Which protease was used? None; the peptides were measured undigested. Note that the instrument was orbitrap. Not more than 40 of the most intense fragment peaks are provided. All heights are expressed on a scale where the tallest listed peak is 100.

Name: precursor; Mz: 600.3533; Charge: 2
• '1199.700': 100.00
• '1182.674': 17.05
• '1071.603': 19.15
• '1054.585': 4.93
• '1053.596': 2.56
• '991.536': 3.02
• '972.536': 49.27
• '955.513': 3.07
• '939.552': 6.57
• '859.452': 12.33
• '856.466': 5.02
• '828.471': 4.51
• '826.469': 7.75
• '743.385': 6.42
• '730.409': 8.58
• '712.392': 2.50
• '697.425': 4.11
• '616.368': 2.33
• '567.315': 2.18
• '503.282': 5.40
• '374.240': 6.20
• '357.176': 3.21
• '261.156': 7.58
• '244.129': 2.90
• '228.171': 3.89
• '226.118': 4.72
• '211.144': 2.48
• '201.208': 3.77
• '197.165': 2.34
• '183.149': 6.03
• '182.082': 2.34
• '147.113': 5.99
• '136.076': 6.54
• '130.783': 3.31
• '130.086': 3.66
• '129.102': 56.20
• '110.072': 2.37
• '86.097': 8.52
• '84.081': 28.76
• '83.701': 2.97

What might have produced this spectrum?
KVLENIELNK
Confidence: very high, 99%

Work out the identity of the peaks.
147.113 = y1 +K, 261.156 = y2 +N, 374.240 = y3 +L, 503.282 = y4 +E, 616.368 = y5 +I, 730.409 = y6 +N, 859.452 = y7 +E, 972.536 = y8 +L, 1071.603 = y9 +V, 228.171 = b2 +KV, 697.425 = b6, 826.469 = b7 +E, 939.552 = b8 +L, 1053.596 = b9 +N, 129.102 = y1-H2O, 130.086 = y1-NH3, 244.129 = y2-NH3, 955.513 = y8-NH3, 1054.585 = y9-NH3, 211.144 = b2-NH3, 567.315 = b5-NH3, 1199.700 = prec, 357.176 = internal LEN, 84.081 = K-NH3 immonium, 86.097 = L/I immonium